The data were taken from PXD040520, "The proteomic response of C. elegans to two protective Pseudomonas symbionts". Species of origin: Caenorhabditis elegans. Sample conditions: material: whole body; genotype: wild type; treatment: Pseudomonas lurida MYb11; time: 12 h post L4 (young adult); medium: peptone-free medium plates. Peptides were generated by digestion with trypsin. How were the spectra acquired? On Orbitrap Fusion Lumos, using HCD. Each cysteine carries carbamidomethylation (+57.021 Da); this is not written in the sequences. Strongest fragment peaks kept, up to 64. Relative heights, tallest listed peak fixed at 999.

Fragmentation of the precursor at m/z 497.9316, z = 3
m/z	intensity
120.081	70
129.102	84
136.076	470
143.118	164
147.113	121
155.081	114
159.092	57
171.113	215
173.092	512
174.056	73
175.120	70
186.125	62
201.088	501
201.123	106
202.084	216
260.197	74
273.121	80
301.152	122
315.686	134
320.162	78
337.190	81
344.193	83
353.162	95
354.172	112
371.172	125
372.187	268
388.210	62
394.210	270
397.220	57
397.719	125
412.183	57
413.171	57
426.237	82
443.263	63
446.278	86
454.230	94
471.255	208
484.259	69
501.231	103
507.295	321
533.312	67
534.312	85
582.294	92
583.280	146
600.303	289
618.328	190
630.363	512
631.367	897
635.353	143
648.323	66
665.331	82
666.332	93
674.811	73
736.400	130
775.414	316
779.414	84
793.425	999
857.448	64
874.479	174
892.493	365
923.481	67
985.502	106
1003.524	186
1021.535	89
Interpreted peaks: 129.102 [y1-H2O], 143.118 [a2], 147.113 [y1], 159.092 [imm(W)], 171.113 [b2], 202.084 [internal-SN], 273.121 [internal-ASN], 301.152 [internal-SNV], 320.162 [y2-NH3], 337.190 [y2], 344.193 [a4], 372.187 [b4], 388.210 [y7-H2O++], 394.210 [y3], 397.220 [y7++], 443.263 [a5], 454.230 [b5-NH3], 471.255 [b5], 507.295 [y4], 582.294 [b6-H2O], 583.280 [b6-NH3], 600.303 [b6], 618.328 [y5-NH3], 635.353 [y5], 736.400 [y6], 775.414 [y7-H2O], 793.425 [y7], 857.448 [b9], 874.479 [y8-H2O], 892.493 [y8], 985.502 [b10], 1003.524 [y9-H2O], 1021.535 [y9]
Candidates:
1. VASNVEVGTQLGW(+3.99)K, high
Molecular formula: C65H106N18O22 | Calculated monoisotopic mass: 1490.7729 Da | Precursor error: +0.0 ppm | Matched intensity: 54% | Backbone bonds with an ion: 11 of 13 | Protein match: Probable voltage-dependent anion-selective channel (vdac-1, Q21752) | Protein positions: 198-211